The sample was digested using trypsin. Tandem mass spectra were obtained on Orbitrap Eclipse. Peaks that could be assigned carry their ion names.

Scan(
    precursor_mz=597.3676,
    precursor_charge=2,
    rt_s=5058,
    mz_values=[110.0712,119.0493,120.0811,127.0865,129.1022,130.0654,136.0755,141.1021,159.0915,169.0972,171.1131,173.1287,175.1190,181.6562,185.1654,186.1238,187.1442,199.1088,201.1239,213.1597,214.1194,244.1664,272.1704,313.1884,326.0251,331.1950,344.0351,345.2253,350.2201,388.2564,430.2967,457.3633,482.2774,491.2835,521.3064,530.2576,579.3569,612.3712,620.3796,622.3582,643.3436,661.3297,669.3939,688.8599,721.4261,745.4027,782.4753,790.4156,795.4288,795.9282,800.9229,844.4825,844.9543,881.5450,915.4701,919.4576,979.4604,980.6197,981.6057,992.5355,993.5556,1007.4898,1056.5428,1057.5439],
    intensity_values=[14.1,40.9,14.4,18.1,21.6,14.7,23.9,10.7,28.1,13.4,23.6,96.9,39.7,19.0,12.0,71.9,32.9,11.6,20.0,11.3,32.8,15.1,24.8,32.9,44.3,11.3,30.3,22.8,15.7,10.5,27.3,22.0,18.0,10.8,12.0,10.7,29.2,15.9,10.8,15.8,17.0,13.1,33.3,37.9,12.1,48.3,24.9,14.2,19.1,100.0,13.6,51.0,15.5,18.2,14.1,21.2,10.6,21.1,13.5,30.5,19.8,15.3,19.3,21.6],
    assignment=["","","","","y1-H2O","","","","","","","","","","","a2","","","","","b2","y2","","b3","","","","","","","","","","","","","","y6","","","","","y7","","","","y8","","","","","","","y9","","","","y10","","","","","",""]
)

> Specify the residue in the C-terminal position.
K, lysine.

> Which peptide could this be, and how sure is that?
NVVVLGPGTIPK, 99%

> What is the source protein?
Putative ligase Rv1013 (pks16, O05598), residues 517 to 528.

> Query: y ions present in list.
y2, y6, y7, y8, y9 and y10.

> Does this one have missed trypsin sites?
No site was missed.

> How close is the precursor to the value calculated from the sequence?
The expected m/z is 597.3663, making the error +2.3 ppm.